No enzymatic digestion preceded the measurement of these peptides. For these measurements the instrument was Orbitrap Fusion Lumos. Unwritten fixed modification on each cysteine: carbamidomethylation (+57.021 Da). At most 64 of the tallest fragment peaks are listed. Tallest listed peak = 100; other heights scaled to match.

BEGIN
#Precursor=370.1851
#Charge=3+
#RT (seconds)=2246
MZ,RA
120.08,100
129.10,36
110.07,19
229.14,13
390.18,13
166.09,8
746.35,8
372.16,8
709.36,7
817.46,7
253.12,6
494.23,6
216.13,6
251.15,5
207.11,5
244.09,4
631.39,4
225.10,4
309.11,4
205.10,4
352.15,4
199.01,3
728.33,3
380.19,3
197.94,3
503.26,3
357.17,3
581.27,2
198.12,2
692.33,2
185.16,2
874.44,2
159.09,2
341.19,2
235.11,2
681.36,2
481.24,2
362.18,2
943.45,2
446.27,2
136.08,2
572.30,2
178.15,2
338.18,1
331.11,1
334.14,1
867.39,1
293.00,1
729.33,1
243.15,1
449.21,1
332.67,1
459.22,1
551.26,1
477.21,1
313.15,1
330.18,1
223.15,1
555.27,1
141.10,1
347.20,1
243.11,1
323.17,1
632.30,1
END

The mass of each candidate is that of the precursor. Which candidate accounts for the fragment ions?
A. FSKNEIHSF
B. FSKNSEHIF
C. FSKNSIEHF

A
How many b and y ions match? 10 for A, 7 for B and 7 for C.

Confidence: secure, 99%
Assigned peaks:
ion	m/z
immonium H	110.07
immonium F	120.08
y1	166.09
SK-H2O internal	198.12
a2	207.11
SK internal	216.13
IH-CO internal	223.15
HS internal	225.10
b2	235.11
NE internal	244.09
IH internal	251.15
y2	253.12
SKN internal	330.18
IHS internal	338.18
NEI internal	357.17
EIH-H2O internal	362.18
y3-H2O	372.16
EIH internal	380.19
y3	390.18
SKNE internal	459.22
y8++	481.24
NEIH internal	494.23
y4	503.26
y5	632.30
y6-H2O	728.33
y6	746.35
y7	874.44
b8	943.45